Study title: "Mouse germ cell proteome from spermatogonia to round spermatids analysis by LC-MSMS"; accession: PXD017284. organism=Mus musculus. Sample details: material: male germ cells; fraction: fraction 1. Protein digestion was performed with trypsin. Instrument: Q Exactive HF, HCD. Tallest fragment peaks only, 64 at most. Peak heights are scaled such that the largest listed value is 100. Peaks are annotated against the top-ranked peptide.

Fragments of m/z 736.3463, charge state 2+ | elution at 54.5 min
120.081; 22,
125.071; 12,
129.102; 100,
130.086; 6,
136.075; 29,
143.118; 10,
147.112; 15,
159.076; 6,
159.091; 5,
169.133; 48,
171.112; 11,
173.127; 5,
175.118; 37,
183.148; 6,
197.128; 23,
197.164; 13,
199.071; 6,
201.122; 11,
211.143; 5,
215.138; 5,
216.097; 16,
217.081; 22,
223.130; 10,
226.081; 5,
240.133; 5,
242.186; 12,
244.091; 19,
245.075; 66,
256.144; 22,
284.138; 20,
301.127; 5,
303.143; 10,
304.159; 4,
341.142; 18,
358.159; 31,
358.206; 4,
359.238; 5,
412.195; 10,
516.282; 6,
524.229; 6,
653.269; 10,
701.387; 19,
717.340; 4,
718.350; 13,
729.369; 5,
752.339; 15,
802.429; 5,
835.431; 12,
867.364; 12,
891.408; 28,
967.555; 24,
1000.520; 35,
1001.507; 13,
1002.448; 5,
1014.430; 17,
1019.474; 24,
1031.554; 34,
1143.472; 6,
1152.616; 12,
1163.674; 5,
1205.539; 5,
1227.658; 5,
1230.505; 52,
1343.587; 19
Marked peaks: 175.118 = y1+; 524.229 = y4+; 653.269 = y5+; 752.339 = y6+; 867.364 = y7+; 1014.430 = y8+; 1143.472 = y9+; 1230.505 = y10+; 1343.587 = y11+; 242.186 = b2+; 120.081 = Imm-F
Possible peptides:
1. KLSEFDVEMSMR | firm
Elemental formula: C62H102N16O21S2 | Precursor error: -4.5 ppm | Explained intensity: 20% | Cleavages seen: 9 of 11
Likely also present: GLPWQSSDQDIAR (2+), giving 171.112 = b2+; 359.238 = y3+; 891.408 = y8+; 1019.474 = y9+; 1205.539 = y10+